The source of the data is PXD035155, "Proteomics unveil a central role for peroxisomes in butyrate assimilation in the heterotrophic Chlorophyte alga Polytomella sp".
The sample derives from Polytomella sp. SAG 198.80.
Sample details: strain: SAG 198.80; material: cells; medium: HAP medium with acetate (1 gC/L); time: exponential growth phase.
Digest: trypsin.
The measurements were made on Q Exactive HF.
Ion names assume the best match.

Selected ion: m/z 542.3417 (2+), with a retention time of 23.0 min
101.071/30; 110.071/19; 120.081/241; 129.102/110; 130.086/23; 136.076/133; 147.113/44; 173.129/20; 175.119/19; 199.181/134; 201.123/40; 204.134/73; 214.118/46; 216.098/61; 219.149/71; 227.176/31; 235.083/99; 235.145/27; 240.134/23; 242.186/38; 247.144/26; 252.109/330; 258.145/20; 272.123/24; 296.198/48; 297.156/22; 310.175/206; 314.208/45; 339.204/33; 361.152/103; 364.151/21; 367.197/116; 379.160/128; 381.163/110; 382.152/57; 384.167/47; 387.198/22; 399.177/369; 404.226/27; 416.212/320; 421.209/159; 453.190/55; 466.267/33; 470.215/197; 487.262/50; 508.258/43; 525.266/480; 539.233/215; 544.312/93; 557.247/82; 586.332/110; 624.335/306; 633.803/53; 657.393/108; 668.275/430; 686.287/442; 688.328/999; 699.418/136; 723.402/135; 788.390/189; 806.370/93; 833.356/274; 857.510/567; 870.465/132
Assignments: 147.11 -> y1+ | 204.13 -> y2+ | 416.21 -> y4+ | 544.31 -> y5+ | 657.39 -> y6+ | 857.51 -> y8+ | 227.18 -> b2+ | 314.21 -> b3+ | 129.10 -> y1-H2O+ | 130.09 -> y1-NH3+ | 296.20 -> b3-H2O+ | 199.18 -> a2+
What it could be:
1) LLSLLKPDGK	99%
Elemental formula: C50H90N12O14; Monoisotopic mass: 1082.6699 Da; From protein: Enoyl reductase (ER) domain-containing protein (PPAR00522_LOCUS15430, A0A7S0VAU5); Position in protein: 329-338; Measured neutral mass: 1082.669 Da
Another precursor seems to contribute: GGVFVGTVYGK [z=2] - 214.12 -> b3+ | 367.20 -> y3+ | 466.27 -> y4+ | 624.34 -> y6+ | 723.40 -> y7+